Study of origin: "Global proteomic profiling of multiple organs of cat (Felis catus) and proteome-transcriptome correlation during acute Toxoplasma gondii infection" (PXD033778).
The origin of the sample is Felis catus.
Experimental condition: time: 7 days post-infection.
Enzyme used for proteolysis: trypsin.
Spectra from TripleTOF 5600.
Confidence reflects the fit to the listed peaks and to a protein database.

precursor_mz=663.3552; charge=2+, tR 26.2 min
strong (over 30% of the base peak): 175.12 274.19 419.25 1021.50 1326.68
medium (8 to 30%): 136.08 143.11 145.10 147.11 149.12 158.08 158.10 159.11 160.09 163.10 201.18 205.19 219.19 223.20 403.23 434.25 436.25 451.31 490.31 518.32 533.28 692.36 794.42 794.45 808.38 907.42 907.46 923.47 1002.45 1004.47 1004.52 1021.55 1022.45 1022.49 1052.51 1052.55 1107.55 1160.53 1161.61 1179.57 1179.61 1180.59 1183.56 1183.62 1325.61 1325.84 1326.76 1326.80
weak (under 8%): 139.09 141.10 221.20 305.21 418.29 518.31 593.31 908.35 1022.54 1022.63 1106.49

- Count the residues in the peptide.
  8 residues in total.

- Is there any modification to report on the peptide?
  Yes, this peptide has an iTRAQ 8-plex tag on the N-terminus.

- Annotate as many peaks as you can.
  y1-NH3	158.10
y1	175.12
y2	274.19
intact tag	305.21
y3	403.23
b1	419.25
b2	518.32
y6	808.38
y7	907.46
b5	923.47
b6	1052.51

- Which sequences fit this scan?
  (+304.21)-NVFEEEVR, probability 0.90

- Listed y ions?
  y1, y2, y3, y6 and y7.